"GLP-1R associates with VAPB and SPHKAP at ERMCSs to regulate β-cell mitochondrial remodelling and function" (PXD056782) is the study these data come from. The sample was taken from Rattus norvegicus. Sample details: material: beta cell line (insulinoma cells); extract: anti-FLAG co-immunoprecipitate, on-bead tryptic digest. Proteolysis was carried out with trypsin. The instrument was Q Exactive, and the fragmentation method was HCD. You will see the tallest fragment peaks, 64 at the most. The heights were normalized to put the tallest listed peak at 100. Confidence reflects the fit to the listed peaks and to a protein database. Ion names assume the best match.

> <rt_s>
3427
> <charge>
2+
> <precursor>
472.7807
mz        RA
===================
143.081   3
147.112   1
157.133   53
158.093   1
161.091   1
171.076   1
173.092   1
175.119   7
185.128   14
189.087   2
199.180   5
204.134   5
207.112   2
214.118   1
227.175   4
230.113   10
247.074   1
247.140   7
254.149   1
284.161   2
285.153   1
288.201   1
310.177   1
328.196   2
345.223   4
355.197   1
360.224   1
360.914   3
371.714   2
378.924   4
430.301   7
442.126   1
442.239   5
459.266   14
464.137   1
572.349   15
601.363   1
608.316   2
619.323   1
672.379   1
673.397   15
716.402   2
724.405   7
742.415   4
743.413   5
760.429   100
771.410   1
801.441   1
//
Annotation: {"a2": 157.133, "y1-NH3": 158.093, "internal ST-CO": 161.091, "internal ST-H2O": 171.076, "y1": 175.119, "b2": 185.128, "internal ST": 189.087, "b3-H2O": 254.149, "internal LNG": 285.153, "y2": 288.201, "y3-NH3": 328.196, "y3": 345.223, "b4-H2O": 355.197, "y7-H2O²⁺": 371.714, "y4-NH3": 442.239, "y4": 459.266, "y5": 572.349, "y6": 673.397, "y7-H2O": 742.415, "y7": 760.429}
Best match: AISTLNGLR (prob. 0.99)
Chemical formula: C40H73N13O13 | Calculated mass: 943.5451 Da | Matched intensity: 74% | Bond coverage: 7 of 8 | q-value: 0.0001 | Source protein: ELAV-like protein 1 (Elavl1, B5DF91) | Protein positions: 77-85 | Observed mass: 943.547 Da | Residues the ladder does not order: A1-I2